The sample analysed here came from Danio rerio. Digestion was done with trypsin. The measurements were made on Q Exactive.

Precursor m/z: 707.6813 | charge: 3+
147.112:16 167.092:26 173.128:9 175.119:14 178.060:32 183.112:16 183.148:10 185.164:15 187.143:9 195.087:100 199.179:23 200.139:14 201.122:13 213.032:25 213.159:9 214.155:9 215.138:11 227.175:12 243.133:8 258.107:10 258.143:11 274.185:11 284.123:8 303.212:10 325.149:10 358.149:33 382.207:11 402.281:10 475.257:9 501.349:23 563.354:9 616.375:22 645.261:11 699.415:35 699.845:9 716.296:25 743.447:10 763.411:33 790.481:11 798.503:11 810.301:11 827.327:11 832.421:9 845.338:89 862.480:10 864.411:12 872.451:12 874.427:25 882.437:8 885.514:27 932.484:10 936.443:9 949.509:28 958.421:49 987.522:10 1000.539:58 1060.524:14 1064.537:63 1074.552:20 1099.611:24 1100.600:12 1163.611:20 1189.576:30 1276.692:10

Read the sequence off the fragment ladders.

A precursor at m/z 707.6813 with charge 3+ means a neutral mass of 2120.022 Da.

y ions: C-terminus first, starting mass water plus a proton (19.018):
y1 147.112: +128.094 = K
y2 303.212: +156.100 = R
y3 402.281: +99.069 = V
y4 501.349: +99.068 = V
y5 616.375: +115.026 = D
y6 763.411: +147.036 = M(+15.99)
y7 862.480: +99.069 = V
y8 949.509: +87.029 = S
y9 1064.537: +115.028 = D
y10 1163.611: +99.074 = V
y11 1276.692: +113.081 = L/I
Taking the last y ion from MH+ leaves 844.34 = a gap, not read here

b ladder from the N-terminus, baseline proton = 1.007:
b2 195.087: +194.080 = a gap that could be G + H
b3 358.149: +163.062 = Y
b? 645.261: +287.112 = a gap that could be T + W
b? 716.296: +71.035 = A
b? 845.338: +129.042 = E
b? 958.421: +113.083 = L/I

The steps fix (194.080 Da)Y(287.112 Da)AELVDSVM(ox)DVVRK, where a mass stands for residues that they leave open. Any L could be I.

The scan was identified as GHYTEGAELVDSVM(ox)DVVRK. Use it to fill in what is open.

- GH: calculated 194.080, observed 194.080
- TEG: calculated 287.112, observed 287.112
Peptide mass: 2120.021 Da (calculated).

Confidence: confident, 99%
Annotation:
  147.11 y1
  167.09 a2
  185.16 LV-CO internal
  195.09 b2
  213.16 LV internal
  215.14 EL-CO internal
  243.13 EL internal
  258.11 EGA internal
  303.21 y2
  358.15 b3
  382.21 y6++
  402.28 y3
  475.26 y8++
  501.35 y4
  616.38 y5
  645.26 b6
  699.42 y6-CH4SO
  716.30 b7
  763.41 y6
  827.33 b8-H2O
  845.34 b8
  862.48 y7
  882.44 y16++
  885.51 y8-CH4SO
  932.48 y8-NH3
  949.51 y8
  958.42 b9
  1000.54 y9-CH4SO
  1064.54 y9
  1099.61 y10-CH4SO
  1163.61 y10
  1276.69 y11